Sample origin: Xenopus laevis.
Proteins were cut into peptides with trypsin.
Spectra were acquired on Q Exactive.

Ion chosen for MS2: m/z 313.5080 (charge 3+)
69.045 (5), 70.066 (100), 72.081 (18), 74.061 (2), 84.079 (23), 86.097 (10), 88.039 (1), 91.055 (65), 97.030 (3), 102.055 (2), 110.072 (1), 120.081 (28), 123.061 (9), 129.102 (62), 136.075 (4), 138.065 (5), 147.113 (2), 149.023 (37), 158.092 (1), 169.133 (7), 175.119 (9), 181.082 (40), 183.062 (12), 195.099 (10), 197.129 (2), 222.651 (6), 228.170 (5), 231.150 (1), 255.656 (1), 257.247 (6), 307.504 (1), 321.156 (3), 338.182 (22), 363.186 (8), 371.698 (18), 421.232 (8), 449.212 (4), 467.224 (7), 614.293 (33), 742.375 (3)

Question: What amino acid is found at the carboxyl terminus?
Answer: Arginine, R.

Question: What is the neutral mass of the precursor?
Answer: Neutral mass = 3 × (m/z − 1.00728) = 937.502 Da.

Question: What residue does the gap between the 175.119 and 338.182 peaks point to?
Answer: The gap comes to 163.063. The residue that fits is tyrosine (Y), residue mass 163.063.

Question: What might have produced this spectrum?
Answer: PVKFEYR - 0.99

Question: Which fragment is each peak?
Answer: 70.066 immonium P; 72.081 immonium V; 102.055 immonium E; 120.081 immonium F; 136.075 immonium Y; 158.092 y1-NH3+; 169.133 a2+; 175.119 y1+; 197.129 b2+; 228.170 internal-VK; 307.504 parent-H2O+++; 321.156 y2-NH3+; 338.182 y2+; 363.186 y5-NH3++; 371.698 y5++; 421.232 y6++; 449.212 y3-H2O+; 467.224 y3+; 614.293 y4+

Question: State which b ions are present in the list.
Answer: b2.